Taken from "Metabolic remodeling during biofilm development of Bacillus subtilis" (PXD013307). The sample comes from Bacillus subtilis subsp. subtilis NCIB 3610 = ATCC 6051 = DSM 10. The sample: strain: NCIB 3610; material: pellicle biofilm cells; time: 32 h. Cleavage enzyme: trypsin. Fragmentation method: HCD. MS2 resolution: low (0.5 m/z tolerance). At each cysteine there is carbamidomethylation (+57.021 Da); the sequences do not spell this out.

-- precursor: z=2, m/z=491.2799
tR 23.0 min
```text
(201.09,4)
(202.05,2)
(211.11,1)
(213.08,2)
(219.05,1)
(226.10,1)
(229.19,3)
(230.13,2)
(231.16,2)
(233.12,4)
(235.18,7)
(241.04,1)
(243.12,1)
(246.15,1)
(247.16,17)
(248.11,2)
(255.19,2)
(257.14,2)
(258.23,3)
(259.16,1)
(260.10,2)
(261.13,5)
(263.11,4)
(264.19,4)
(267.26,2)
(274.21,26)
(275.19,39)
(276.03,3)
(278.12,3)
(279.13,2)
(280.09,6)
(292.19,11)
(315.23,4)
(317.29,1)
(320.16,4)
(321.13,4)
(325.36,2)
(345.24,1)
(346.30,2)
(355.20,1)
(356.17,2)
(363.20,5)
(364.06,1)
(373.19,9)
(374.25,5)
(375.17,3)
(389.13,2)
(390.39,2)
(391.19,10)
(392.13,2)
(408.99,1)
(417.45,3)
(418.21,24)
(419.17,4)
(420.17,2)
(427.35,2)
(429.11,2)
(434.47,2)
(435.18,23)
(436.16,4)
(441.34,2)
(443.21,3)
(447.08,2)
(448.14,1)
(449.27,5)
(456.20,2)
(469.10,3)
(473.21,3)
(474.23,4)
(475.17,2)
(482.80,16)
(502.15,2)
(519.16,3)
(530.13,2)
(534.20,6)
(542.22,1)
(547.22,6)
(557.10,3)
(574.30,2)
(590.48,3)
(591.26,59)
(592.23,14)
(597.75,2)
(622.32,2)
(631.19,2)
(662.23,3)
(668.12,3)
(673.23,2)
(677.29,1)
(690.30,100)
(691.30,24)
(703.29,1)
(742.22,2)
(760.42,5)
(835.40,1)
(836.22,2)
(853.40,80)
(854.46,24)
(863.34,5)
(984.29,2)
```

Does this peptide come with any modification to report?
No, nothing to report.

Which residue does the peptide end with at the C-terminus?
R = arginine.

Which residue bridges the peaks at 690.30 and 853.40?
Spacing 163.10 -> tyrosine (Y), residue mass 163.06.

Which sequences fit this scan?
KYVGVPYR
Confidence: 99%
Not ruled out: none in contention

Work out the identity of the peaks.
{"y6": 690.30, "y7": 853.40, "y5": 591.26, "b2-NH3": 275.19, "b5^2 or b2-H2O": 274.21, "y6 13C": 691.30, "y7 13C": 854.46, "y3-NH3": 418.21, "y3": 435.18, "y5 13C": 592.23, "b2": 292.19, "b3": 391.19, "b3-H2O": 373.19, "y4": 534.20, "b5": 547.22, "a3": 363.20, "y2-H2O": 320.16, "y3 13C": 436.16, "a2": 264.19, "y3-NH3 13C": 419.17, "b3 13C": 392.13}

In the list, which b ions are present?
b2, b3 and b5.